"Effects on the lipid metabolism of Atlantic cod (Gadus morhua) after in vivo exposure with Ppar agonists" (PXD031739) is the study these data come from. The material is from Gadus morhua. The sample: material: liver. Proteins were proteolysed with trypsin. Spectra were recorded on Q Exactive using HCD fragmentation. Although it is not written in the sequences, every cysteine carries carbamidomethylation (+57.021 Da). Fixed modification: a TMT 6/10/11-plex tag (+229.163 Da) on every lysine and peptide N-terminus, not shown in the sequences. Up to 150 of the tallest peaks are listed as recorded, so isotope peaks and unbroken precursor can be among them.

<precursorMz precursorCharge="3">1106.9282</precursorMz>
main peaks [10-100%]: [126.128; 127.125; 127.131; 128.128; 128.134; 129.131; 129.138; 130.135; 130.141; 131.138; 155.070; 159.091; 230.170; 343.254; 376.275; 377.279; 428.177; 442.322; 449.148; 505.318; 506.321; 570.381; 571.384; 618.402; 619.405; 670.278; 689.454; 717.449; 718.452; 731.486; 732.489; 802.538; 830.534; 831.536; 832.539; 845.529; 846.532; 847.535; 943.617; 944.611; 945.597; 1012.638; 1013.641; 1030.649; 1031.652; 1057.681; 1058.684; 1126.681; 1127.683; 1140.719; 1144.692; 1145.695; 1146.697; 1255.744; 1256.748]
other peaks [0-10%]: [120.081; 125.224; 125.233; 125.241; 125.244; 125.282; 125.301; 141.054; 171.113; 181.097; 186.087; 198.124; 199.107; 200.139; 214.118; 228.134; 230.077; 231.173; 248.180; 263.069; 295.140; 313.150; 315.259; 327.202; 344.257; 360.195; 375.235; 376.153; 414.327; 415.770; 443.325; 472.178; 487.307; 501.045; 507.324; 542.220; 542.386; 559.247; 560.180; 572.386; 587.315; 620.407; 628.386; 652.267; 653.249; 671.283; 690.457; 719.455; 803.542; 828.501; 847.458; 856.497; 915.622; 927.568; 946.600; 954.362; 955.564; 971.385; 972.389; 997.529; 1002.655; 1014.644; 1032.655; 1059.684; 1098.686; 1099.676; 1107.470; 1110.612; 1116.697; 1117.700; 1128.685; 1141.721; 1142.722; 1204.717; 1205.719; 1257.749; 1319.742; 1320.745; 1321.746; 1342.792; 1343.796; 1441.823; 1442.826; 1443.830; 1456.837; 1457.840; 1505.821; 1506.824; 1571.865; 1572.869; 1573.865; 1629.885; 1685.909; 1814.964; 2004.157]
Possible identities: {"LVQFLLSNPTNDGGQWDM[+15.9949]LVNLIEK": 0.99}
Modifications: oxidation on M18; Chemical formula: C144[13C]8H242N34[15N]2O44S; Calculated monoisotopic mass: 3317.7735 Da; Matched intensity: 89%; Protein: Bleomycin hydrolase (BLMH, A0A8C5BWH2); Position in protein: 135-159; Precursor neutral mass: 3317.763 Da
Assigned peaks:
120.08	imm(F)
126.13	reporter
127.13	reporter
127.13	reporter
128.13	reporter
128.13	reporter
129.13	reporter
129.14	reporter
130.14	reporter
130.14	reporter
131.14	reporter
159.09	imm(W)
171.11	int(PT-CO)
181.10	int(PT-H2O)
186.09	int(GQ)
199.11	int(PT)
200.14	int(VQ-CO)
214.12	int(VN)
228.13	int(VQ)
230.08	int(ND)
230.17	whole tag
231.17	whole tag 13C
263.07	int(DM[+15.9949])
295.14	int(NPT-H2O)
313.15	int(NPT)
315.26	a1
327.20	int(LVN)
343.25	b1
344.26	b1 13C
360.20	int(M[+15.9949]LV)
376.15	int(DM[+15.9949]L)
376.28	y1
377.28	y1 13C
414.33	a2
428.18	int(PTND)
442.32	b2
443.33	b2 13C
449.15	int(WDM[+15.9949])
487.31	y2-H2O
505.32	y2
506.32	y2 13C
507.32	y2 13C2
542.22	int(PTNDGG)
542.39	a3
570.38	b3
571.38	b3 13C
572.39	b3 13C2
618.40	y3
619.41	y3 13C
620.41	y3 13C2
689.45	a4
690.46	a4 13C
717.45	b4
718.45	b4 13C
719.46	b4 13C2
731.49	y4
732.49	y4 13C
802.54	a5
803.54	a5 13C
828.50	y5-NH3
830.53	b5
831.54	b5 13C
832.54	b5 13C2
845.53	y5
846.53	y5 13C
847.54	y5 13C2
915.62	a6
927.57	y6-NH3
943.62	b6
1002.66	a7
1012.64	b7-H2O
1013.64	b7-H2O 13C
1014.64	b7-H2O 13C2
1030.65	b7
1031.65	b7 13C
1032.66	b7 13C2
1057.68	y7
1058.68	y7 13C
1059.68	y7 13C2
1116.70	a8
1117.70	a8 13C
1126.68	b8-H2O
1127.68	b8-H2O 13C
1128.69	b8-H2O 13C2
1140.72	y8-CH4SO
1141.72	y8-CH4SO 13C
1142.72	y8-CH4SO 13C2
1144.69	b8
1145.70	b8 13C
1146.70	b8 13C2
1204.72	y8
1205.72	y8 13C
1255.74	y9-CH4SO
1256.75	y9-CH4SO 13C
1257.75	y9-CH4SO 13C2
1319.74	y9
1320.75	y9 13C
1321.75	y9 13C2
1342.79	b10
1343.80	b10 13C
1441.82	y10-CH4SO
1442.83	y10-CH4SO 13C
1443.83	y10-CH4SO 13C2
1456.84	b11
1457.84	b11 13C
1505.82	y10
1506.82	y10 13C
1571.87	b12
1572.87	b12 13C
1573.87	b12 13C2
1685.91	b14